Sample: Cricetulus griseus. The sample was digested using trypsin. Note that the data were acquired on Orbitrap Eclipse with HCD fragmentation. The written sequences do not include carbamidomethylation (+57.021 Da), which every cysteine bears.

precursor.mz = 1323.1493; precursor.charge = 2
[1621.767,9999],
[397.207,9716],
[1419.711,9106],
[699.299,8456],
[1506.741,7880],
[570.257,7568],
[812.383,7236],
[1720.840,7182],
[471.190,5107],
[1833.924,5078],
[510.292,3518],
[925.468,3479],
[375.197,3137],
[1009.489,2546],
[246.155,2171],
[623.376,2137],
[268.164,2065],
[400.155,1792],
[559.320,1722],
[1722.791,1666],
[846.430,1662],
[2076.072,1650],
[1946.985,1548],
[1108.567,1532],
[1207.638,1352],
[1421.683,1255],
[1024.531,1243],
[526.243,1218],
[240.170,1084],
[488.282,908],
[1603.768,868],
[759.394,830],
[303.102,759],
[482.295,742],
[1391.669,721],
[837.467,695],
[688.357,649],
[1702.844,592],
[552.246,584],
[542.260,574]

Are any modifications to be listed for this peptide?
Yes. On the peptide: acetylation on the N-terminus.

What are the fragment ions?
| m/z | ion |
|---|---|
| 1621.767 | y15 |
| 397.207 | int EPAV |
| 1419.711 | y13 |
| 699.299 | b6 |
| 1506.741 | y14 |
| 570.257 | b5 |
| 812.383 | b7 |
| 1720.840 | y16 |
| 471.190 | b4 |
| 1833.924 | y17 |
| 510.292 | int PAVEI |
| 925.468 | b8 |
| 375.197 | y3 |
| 1009.489 | y9 |
| 246.155 | y2 |
| 623.376 | int PAVEIL |
| 268.164 | int PAV |
| 400.155 | b3 |
| 559.320 | y5 |
| 846.430 | y8 |
| 2076.072 | y19 |
| 1946.985 | y18 |
| 1108.567 | y10 |
| 1207.638 | y11 |
| 1024.531 | b9 |
| 488.282 | y4 |
| 1603.768 | y15-H2O |
| 759.394 | y7 |
| 303.102 | b2 |
| 688.357 | y6 |
| 1702.844 | y16-H2O |
| 552.246 | b5-H2O |
| 542.260 | a5 |

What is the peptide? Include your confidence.
[Acetyl]-MEPAVEILVDSPDVVYSAEAIEAR [99%]

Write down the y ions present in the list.
y2, y3, y4, y5, y6, y7, y8, y9, y10, y11, y13, y14, y15, y16, y17, y18 and y19.

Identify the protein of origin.
Inositol-3-phosphate synthase 1 (Isyna1, A0A061IMX3), residues 1 to 24.

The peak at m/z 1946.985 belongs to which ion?
m/z 1946.985 represents y18, namely the last 18 residues (ILVDSPDVVYSAEAIEAR), charge 1+.